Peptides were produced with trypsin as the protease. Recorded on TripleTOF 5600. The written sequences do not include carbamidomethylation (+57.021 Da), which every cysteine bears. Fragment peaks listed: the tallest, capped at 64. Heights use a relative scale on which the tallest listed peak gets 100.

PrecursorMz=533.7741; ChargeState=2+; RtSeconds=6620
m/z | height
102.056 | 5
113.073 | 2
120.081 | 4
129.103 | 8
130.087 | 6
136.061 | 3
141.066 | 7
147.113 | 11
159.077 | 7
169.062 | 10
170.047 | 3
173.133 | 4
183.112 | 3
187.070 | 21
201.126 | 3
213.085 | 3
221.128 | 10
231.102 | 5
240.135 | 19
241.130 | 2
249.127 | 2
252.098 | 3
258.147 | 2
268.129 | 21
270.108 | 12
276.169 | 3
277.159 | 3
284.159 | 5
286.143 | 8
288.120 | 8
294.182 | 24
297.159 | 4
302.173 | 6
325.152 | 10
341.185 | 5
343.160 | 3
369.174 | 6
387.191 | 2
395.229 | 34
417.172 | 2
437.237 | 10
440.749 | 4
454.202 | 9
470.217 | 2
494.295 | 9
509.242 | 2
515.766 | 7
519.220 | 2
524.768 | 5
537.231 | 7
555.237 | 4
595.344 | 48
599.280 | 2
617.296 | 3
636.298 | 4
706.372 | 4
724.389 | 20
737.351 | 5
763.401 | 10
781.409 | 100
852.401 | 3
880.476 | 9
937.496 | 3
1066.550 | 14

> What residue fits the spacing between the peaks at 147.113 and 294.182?
gap=147.069; residue=phenylalanine (F); residue mass=147.068

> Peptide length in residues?
The peptide has 10 residues.

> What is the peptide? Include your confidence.
* EGVGETVTFK - 99%

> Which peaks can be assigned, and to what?
mz,ion
781.41,y7+
595.34,y5+
395.23,y3+
294.18,y2+
268.13,b3-H2O+
187.07,b2+
724.39,y6+
270.11,int. GET-H2O
147.11,y1+
169.06,b2-H2O+
325.15,b4-H2O+
763.40,y7-H2O+
880.48,y8+
494.30,y4+
129.10,y1-H2O+
286.14,b3+
288.12,int. GET
159.08,a2+
302.17,int. TVT
130.09,y1-NH3+
102.06,a1+
284.16,int. TVT-H2O
524.77,parent-H2O++
555.24,b6-H2O+
120.08,imm. F
706.37,y6-H2O+
440.75,y8++
937.50,y9+
276.17,y2-H2O+
277.16,y2-NH3+
343.16,b4+
258.15,a3+